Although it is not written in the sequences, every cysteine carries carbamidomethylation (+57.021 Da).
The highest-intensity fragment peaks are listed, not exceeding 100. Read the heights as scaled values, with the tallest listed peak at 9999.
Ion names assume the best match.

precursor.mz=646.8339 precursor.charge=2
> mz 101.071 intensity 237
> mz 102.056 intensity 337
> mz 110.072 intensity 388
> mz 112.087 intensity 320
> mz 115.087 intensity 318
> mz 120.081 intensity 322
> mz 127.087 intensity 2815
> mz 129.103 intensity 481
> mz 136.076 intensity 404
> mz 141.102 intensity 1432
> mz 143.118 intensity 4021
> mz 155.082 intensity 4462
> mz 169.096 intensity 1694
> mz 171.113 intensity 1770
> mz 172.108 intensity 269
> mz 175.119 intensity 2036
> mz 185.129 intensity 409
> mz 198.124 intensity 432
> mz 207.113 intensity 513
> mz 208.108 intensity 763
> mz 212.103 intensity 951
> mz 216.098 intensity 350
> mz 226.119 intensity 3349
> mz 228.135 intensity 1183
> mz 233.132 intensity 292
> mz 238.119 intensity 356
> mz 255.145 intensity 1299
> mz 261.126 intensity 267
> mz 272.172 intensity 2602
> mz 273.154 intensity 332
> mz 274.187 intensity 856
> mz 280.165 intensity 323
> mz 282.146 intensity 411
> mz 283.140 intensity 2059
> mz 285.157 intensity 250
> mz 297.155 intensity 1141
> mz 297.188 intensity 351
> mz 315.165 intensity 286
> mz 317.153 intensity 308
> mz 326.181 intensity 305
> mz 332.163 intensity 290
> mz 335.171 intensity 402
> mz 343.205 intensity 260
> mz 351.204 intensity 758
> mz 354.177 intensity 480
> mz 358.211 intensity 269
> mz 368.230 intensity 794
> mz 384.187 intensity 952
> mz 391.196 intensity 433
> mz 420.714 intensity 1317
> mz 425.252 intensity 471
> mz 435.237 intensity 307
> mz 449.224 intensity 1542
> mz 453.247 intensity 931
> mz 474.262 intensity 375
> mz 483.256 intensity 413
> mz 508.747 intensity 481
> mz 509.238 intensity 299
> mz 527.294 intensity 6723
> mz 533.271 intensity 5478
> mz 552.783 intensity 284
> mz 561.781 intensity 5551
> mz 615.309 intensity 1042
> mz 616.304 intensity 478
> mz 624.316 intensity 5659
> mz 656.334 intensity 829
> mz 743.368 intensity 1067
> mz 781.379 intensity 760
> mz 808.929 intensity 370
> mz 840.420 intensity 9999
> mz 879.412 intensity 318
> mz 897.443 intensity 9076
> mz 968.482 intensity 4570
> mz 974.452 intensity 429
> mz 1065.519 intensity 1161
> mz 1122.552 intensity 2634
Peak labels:
  175.119 y1
  272.172 y2
  343.205 y3
  527.294 y5
  656.334 y6
  743.368 y7
  840.420 y8
  420.714 y8(2+)
  897.443 y9
  449.224 y9(2+)
  968.482 y10
  533.271 y11(2+)
  1122.552 y12
  561.781 y12(2+)
  171.113 b2
  228.135 b3
  453.247 b6
  255.145 y2-NH3
  326.181 y3-NH3
  435.237 b6-H2O
  143.118 a2
  425.252 a6
  127.087 internal-GP-CO
  141.102 internal-PA-CO
  155.082 internal-GP
  169.096 internal-PA
  226.119 internal-GPA
  283.140 internal-GPAG
  102.056 imm. E
  112.087 imm. R-NH3
Proposed peptide: AVGPAGPSEPSAPR [99%]
PTMs: none
Calculated monoisotopic mass: 1291.6521 Da
Bond coverage: 11 of 13
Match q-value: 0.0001
Species: Myxococcus xanthus
Measured neutral mass: 1291.653 Da
Stretches of unproven order: A1-V2, P10-S11

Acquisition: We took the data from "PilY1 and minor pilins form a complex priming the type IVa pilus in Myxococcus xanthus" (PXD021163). Organism of origin: Myxococcus xanthus DK 1622. Recorded for this sample: strain: DK1622 derivative. Proteolysis: trypsin. Note that the instrument was Q Exactive.